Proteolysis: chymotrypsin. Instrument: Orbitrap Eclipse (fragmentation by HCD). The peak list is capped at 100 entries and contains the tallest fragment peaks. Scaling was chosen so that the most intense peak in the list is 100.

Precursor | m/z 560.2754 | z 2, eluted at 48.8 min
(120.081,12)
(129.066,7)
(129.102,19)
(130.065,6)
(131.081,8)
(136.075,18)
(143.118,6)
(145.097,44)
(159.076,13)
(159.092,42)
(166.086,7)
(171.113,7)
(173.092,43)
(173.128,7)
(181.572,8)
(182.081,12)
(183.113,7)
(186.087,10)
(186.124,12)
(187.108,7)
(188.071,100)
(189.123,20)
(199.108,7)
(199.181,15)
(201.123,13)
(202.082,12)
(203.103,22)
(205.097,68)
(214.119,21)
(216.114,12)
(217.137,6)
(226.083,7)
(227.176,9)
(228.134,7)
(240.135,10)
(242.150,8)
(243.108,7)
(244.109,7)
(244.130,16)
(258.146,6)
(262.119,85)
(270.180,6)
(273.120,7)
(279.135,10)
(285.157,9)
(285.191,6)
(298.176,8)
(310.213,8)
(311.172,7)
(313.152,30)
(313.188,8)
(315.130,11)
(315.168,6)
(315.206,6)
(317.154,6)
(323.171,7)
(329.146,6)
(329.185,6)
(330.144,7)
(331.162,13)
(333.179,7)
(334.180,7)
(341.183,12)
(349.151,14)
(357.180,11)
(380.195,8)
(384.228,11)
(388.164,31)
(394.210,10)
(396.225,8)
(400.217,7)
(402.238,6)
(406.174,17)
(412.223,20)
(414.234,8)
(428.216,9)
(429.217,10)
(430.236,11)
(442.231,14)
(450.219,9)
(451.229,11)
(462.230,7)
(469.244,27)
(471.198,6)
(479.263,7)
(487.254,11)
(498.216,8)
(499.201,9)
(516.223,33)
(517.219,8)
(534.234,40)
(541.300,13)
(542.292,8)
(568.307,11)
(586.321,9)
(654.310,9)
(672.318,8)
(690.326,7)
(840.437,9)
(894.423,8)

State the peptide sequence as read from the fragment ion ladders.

The precursor has m/z 560.2754 and charge 2+, which gives a neutral mass of 1118.536 Da.

Take water plus a proton (19.018) as the start and read the y series from the C-terminus:
y1 205.097: +186.079 = W
y2 262.119: +57.022 = G
y3 349.151: +87.032 = S
y4 406.174: +57.023 = G
y5 534.234: +128.060 = Q
y ion 690.326: +156.092 = possibly R, or G + V (order not shown)
MH+ - last y ion: 429.22 = unidentified residues

b ladder as read from the N-terminus, with a proton (1.007) as the base:
b2 173.092: +172.085 = possibly A + T (order not shown)
b3 244.130: +71.038 = A
b4 331.162: +87.032 = S
b5 430.236: +99.074 = V
b6 487.254: +57.018 = G
b7 586.321: +99.067 = V

The steps fix <gap 172.085>ASVGVQGSGW, where a mass stands for residues that they leave open.

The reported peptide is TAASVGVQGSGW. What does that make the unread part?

- TA: calculated 172.085, observed 172.085
Total: 1118.536 Da calculated, 1118.536 Da from the precursor.

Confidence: confident, 99%
Fragment assignments: 131.081: int(AS-CO) | 145.097: a2 | 159.076: int(AS) | 159.092: imm. W | 173.092: b2 | 186.087: int(QG) | 187.108: int(SV) | 202.082: int(GSG) | 205.097: y1 | 228.134: int(VQ) | 240.135: int(ASV-H2O) | 244.109: y2-H2O | 244.130: b3 | 258.146: int(ASV) | 262.119: y2 | 273.120: int(QGS) | 285.157: int(GVQ) | 313.152: b4-H2O | 315.168: int(ASVG) | 329.185: int(AASV) | 330.144: int(QGSG) | 331.162: b4 | 349.151: y3 | 384.228: int(VGVQ) | 388.164: y4-H2O | 402.238: a5 | 406.174: y4 | 412.223: b5-H2O | 430.236: b5 | 469.244: b6-H2O | 487.254: b6 | 516.223: y5-H2O | 534.234: y5 | 568.307: b7-H2O | 586.321: b7 | 672.318: y7-H2O | 690.326: y7